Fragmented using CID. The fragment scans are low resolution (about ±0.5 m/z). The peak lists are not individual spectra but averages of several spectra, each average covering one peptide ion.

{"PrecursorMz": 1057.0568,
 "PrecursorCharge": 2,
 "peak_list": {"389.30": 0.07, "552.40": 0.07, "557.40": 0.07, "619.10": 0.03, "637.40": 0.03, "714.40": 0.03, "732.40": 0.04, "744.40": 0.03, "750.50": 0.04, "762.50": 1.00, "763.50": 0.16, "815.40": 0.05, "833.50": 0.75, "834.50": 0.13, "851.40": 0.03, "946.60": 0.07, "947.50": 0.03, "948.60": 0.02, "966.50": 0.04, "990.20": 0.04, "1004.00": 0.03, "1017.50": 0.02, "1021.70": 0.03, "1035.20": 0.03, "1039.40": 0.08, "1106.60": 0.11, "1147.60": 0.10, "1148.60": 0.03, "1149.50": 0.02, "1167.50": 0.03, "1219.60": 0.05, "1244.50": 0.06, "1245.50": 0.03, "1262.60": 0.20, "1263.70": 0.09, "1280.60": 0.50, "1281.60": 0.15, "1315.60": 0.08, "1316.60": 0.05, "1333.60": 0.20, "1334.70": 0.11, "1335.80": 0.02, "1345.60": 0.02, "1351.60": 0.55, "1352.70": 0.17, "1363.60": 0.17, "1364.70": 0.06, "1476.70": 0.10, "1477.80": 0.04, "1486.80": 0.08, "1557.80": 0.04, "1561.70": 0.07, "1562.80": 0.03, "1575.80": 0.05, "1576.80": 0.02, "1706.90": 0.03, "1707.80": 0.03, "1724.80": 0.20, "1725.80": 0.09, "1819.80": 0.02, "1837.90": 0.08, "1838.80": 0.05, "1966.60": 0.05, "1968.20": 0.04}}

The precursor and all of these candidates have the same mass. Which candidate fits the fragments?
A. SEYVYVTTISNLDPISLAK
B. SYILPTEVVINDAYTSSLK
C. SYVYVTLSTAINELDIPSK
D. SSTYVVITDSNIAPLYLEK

D fits best.

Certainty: very strong
Labelled peaks:
762.50 → y6
833.50 → y7
1351.60 → b13
1280.60 → b12
1333.60 → b13-H2O
1724.80 → b16
1262.60 → y11
1363.60 → y12
1352.70 → b13 isotope
763.50 → y6 isotope
1281.60 → b12 isotope
834.50 → y7 isotope
1334.70 → b13-H2O isotope
1147.60 → y10
1476.70 → y13
1725.80 → b16 isotope
1263.70 → y11 isotope
552.40 → y4
1561.70 → b15
389.30 → y3
946.60 → y8
1244.50 → y11-H2O
1364.70 → y12 isotope
1575.80 → y14
815.40 → y7-H2O
1557.80 → y14-H2O
966.50 → b9
1477.80 → y13 isotope
732.40 → b7-H2O
1167.50 → b11
851.40 → b8
1148.60 → y10 isotope
1706.90 → b16-H2O
1562.80 → b15 isotope
637.40 → b6
947.50 → y8 isotope
744.40 → y6-H2O
1345.60 → y12-H2O
1576.80 → y14 isotope